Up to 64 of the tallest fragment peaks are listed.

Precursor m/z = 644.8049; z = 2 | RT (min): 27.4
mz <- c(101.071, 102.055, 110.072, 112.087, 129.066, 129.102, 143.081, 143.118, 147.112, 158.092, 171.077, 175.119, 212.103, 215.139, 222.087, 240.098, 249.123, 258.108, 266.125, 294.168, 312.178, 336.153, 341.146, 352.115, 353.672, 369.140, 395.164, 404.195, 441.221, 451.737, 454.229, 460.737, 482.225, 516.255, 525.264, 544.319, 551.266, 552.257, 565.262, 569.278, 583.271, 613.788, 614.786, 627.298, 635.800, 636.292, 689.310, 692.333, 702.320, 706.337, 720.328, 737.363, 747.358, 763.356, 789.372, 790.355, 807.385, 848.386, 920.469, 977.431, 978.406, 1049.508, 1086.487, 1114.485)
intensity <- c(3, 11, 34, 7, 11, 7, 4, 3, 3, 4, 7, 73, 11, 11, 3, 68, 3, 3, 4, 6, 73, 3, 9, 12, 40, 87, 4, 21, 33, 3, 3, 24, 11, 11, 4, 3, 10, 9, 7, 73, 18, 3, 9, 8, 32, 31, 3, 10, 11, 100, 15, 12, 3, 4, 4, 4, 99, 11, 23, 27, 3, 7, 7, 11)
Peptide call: (-17.03)-QQELTHQEHR (99%)
Modifications: cyclisation to pyroglutamate on the N-terminus
Chemical formula: C53H81N19O19
Theoretical neutral mass: 1287.5956 Da
Error: -0.3 ppm
Share of listed intensity explained: 92%
Bond coverage: 8 of 9
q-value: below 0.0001
Species: Mus musculus
Marked peaks:
101.07	Imm-Q
102.06	Imm-E
110.07	Imm-H
112.09	Imm-R-NH3
158.09	y1-NH3
175.12	y1
212.10	a2
215.14	int LT
222.09	b2-H2O
240.10	b2
258.11	int QE
266.13	int HQ
294.17	y2-H2O
312.18	y2
341.15	a3
352.12	b3-NH3
353.67	y5^2
369.14	b3
395.16	int HQE
404.20	y6^2
441.22	y3
451.74	y7-H2O^2
454.23	a4
460.74	y7^2
482.23	b4
516.26	y8-H2O^2
525.26	y8^2
551.27	y4-H2O
552.26	y4-NH3
565.26	b5-H2O
569.28	y4
583.27	b5
635.80	parent-H2O^2
636.29	parent-NH3^2
689.31	y5-NH3
692.33	a6
702.32	b6-H2O
706.34	y5
720.33	b6
789.37	y6-H2O
790.36	y6-NH3
807.39	y6
848.39	b7
920.47	y7
977.43	b8
1049.51	y8
1114.49	b9

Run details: The specimen is from Mus musculus. Experimental condition: material: inferior vena cava tissue; time: postoperative day 7. Proteins were cut into peptides with trypsin. The instrument in this experiment was Q Exactive HF.